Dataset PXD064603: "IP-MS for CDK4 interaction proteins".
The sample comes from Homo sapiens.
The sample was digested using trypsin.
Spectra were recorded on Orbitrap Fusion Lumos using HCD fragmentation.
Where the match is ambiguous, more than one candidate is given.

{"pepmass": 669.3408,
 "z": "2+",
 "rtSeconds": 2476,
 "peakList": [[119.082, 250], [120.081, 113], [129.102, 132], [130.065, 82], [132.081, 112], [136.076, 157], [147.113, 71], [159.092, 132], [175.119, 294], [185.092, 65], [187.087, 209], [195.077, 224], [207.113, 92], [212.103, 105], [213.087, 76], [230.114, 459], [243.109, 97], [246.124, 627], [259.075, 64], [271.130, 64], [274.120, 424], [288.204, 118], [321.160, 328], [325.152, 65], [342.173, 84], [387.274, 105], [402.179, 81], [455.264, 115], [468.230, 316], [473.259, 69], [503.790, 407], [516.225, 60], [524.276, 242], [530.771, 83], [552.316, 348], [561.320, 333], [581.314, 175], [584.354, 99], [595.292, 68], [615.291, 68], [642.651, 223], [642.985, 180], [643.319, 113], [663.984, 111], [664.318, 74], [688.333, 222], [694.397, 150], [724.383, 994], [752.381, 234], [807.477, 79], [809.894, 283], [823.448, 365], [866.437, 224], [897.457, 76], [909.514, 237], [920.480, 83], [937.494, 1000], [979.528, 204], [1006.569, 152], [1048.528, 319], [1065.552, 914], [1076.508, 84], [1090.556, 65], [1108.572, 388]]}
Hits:
  TQEGDILLFC(pam)K	90%
Precursor mass error: -2.0 ppm; Intensity explained: 19%; Source protein: Phospholipid-transporting ATPase IG (ATP11C, Q8NB49); Organism: Homo sapiens
Peak annotations: 147.113 y1, 321.160 y2, 468.230 y3, 581.314 y4, 694.397 y5, 807.477 y6, 979.528 y8, 1108.572 y9, 230.114 b2, 129.102 y1-H2O, 1090.556 y9-H2O, 212.103 b2-H2O, 213.087 b2-NH3, 120.081 immonium F